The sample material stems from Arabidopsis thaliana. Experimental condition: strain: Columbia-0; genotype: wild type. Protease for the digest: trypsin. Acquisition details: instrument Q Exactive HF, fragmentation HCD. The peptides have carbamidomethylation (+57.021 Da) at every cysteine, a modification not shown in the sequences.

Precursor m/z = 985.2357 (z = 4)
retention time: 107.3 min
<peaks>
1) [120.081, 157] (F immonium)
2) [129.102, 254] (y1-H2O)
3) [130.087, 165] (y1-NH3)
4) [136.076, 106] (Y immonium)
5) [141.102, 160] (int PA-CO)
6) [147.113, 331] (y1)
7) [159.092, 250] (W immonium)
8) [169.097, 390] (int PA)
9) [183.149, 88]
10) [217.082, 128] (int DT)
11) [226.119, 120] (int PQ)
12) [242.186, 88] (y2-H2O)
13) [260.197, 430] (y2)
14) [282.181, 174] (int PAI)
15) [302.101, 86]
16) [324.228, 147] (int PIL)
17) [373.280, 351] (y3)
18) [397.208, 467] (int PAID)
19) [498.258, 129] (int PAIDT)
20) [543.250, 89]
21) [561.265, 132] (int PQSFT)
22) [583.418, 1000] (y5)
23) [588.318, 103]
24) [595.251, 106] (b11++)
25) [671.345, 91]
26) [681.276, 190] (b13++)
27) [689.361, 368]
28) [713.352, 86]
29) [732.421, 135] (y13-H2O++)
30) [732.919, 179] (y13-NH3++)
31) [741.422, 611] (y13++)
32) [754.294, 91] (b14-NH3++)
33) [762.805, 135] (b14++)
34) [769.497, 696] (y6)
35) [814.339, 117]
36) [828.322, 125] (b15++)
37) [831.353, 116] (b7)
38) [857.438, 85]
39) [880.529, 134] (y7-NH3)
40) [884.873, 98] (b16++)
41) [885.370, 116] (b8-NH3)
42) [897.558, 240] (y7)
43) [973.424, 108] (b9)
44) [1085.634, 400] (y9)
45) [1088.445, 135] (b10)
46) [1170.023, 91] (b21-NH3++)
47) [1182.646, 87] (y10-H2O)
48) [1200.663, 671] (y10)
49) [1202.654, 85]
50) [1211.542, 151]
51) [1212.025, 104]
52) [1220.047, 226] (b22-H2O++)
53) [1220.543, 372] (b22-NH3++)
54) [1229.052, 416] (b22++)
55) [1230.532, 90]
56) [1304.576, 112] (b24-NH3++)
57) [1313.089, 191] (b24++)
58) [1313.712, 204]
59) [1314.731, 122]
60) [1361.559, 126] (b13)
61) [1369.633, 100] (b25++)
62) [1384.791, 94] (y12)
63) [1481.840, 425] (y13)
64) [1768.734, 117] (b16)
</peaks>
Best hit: QDKTENDAADTGDYMIKPQSFTPAIDTSQWPILLK, 99%
Chemical formula: C174H269N43O59S
Precursor mass error: +1.2 ppm
Intensity explained: 86%
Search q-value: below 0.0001
Measured neutral mass: 3936.914 Da